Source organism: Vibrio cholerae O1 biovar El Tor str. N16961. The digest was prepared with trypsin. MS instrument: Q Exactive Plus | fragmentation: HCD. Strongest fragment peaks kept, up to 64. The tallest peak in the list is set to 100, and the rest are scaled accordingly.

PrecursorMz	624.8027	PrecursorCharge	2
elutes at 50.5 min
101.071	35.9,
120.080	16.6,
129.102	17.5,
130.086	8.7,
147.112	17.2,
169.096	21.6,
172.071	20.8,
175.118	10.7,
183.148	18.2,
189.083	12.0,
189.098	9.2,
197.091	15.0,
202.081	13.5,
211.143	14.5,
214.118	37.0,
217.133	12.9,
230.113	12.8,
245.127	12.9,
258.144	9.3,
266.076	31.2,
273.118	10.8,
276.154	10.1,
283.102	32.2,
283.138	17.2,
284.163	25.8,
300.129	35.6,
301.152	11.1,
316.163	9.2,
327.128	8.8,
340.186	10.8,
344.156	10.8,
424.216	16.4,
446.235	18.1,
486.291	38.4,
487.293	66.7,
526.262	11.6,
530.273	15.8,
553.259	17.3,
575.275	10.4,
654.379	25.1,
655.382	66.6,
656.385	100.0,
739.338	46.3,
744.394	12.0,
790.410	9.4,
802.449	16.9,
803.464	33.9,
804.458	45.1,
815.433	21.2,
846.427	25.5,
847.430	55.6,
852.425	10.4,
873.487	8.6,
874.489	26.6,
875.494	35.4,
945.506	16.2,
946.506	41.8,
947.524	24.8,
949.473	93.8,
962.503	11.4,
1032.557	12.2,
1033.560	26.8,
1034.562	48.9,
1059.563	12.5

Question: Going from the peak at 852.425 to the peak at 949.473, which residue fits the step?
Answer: Gap 97.048: proline (P), residue mass 97.053.

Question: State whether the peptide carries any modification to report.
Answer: No, there is none to report.

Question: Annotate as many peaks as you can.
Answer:
101.071 → immonium Q
129.102 → y1-18
130.086 → y1-17
147.112 → y1
172.071 → b2
283.102 → b3-17
283.138 → internal GQP
300.129 → b3
424.216 → y3
526.262 → internal PIWE
553.259 → y4
739.338 → y5
852.425 → y6
949.473 → y7

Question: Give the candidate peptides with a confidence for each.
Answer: NGQPIWENYK, very strong

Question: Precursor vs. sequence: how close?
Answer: Theory gives m/z 624.8040; the error is then -2.1 ppm.

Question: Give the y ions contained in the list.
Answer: y1, y3, y4, y5, y6 and y7.

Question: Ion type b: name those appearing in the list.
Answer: b2 and b3.